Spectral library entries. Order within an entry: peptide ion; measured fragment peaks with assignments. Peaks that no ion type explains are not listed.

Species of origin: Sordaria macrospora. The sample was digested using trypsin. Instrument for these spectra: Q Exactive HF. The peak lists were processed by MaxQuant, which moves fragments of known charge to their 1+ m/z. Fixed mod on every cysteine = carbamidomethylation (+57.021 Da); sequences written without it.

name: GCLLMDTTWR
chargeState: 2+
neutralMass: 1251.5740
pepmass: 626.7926
mz_array: [175.119,190.065,218.060,331.143,563.299,678.320,809.356,922.446]
intensity_array: [181,157,999,481,213,127,378,197]
annotation: ["y1","a2","b2","b3","y4","y5","y6","y7"]
Confidence: near certain, 99%